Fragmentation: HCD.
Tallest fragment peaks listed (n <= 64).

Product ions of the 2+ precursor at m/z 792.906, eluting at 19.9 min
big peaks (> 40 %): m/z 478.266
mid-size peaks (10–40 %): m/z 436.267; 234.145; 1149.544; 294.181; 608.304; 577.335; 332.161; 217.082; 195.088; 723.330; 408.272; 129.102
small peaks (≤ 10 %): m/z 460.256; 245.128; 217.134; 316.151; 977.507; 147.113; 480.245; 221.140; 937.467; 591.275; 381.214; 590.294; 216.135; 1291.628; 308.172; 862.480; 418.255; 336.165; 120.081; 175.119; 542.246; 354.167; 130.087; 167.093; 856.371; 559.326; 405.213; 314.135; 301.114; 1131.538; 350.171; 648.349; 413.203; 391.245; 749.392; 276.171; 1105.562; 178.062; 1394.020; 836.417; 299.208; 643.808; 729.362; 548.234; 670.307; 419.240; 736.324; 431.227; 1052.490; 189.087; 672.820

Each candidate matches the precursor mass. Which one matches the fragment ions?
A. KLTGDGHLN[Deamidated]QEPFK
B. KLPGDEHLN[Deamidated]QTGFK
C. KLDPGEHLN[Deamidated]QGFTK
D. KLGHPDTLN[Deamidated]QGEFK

Option: D; peptide: KLGHPDTLN[Deamidated]QGEFK. Matched b and y ions: 4 for A, 3 for B, 2 for C and 18 for D.

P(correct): 99%
Ions assigned:
| m/z | ion |
|---|---|
| 120.08 | F immonium |
| 129.10 | y1-H2O |
| 130.09 | y1-NH3 |
| 147.11 | y1 |
| 276.17 | y2-H2O |
| 294.18 | y2 |
| 299.21 | b3 |
| 301.11 | internal N[Deamidated]QG |
| 308.17 | internal LGH |
| 314.14 | internal PDT |
| 405.21 | y3-H2O |
| 408.27 | a4 |
| 418.26 | b4-H2O |
| 419.24 | b4-NH3 |
| 436.27 | b4 |
| 480.25 | y4 |
| 542.25 | internal PDTLN[Deamidated] |
| 590.29 | y5-H2O |
| 591.28 | y5-NH3 |
| 608.30 | y5 |
| 643.81 | y11^2 |
| 648.35 | b6 |
| 670.31 | internal PDTLN[Deamidated]Q |
| 723.33 | y6 |
| 749.39 | b7 |
| 836.42 | y7 |
| 862.48 | b8 |
| 937.47 | y8 |
| 977.51 | b9 |
| 1052.49 | y9 |
| 1105.56 | b10 |
| 1131.54 | y10-H2O |
| 1149.54 | y10 |
| 1291.63 | b12 |